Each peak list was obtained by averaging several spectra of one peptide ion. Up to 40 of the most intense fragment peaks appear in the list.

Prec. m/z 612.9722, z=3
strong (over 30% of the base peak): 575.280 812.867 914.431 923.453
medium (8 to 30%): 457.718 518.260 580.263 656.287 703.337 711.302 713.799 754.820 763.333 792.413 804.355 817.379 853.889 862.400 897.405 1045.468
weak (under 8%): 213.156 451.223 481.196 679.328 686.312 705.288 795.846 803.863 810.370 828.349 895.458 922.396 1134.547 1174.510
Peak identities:
y4: 518.260
y5: 575.280
y6: 703.337
y7: 817.379
y8: 914.431
y8^2: 457.718
y9: 1045.468
y10: 1174.510
y11^2: 656.287
y12^2: 713.799
y13^2: 763.333
y14^2: 812.867
y15^2: 862.400
b2: 213.156
b7: 792.413
b8: 923.453
b10: 1134.547
y6-NH3: 686.312
y8-NH3: 897.405
y12-NH3^2: 705.288
y13-NH3^2: 754.820
y14-H2O^2: 803.863
y14-NH3^2: 804.355
y15-NH3^2: 853.889
a8: 895.458
int VVDH: 451.223
int VDHE: 481.196
Sequence: IVVVDHEMPNQGSQQR
ID confidence: confident
Next best: none
PTMs: none
Elemental formula: C76H125N25O26S
Calculated mass: 1835.8948 Da
Explained intensity: 88%
Bonds covered: 12 of 15
Organism: Zea mays
Residues the ladder does not order: S13-R16

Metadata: Taxon: Zea mays. Fragment ions were generated by CID.